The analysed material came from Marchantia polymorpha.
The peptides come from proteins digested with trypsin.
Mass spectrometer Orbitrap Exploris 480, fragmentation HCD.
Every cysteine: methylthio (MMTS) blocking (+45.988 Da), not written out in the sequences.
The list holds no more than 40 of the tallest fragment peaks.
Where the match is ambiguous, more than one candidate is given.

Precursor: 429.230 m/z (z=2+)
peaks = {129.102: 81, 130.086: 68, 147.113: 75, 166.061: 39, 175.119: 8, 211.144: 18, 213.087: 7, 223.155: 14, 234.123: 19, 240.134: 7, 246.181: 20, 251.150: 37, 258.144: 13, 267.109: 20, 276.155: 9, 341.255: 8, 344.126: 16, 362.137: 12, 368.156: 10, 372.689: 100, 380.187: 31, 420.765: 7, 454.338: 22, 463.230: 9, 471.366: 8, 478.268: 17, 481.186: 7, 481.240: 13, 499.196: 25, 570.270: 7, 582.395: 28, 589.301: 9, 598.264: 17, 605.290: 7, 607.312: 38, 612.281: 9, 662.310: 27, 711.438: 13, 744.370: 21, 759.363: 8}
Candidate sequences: {"IHETMVK": "99%"}
Chemical formula: C37H64N10O11S
Monoisotopic mass: 856.4477 Da
Backbone bonds with an ion: 6 of 6
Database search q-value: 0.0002
Precursor neutral mass: 856.445 Da
Order taken from the database: none
Annotation: [(372.69, "y6++"), (129.10, "y1-H2O"), (147.11, "y1"), (130.09, "y1-NH3"), (607.31, "y5"), (251.15, "b2"), (499.20, "HETM internal"), (744.37, "y6"), (246.18, "y2"), (267.11, "HE internal"), (478.27, "y4"), (344.13, "ETM-H2O internal"), (223.16, "a2"), (481.24, "b4"), (362.14, "ETM internal"), (368.16, "HET internal"), (612.28, "b5"), (463.23, "b4-H2O"), (589.30, "y5-H2O")]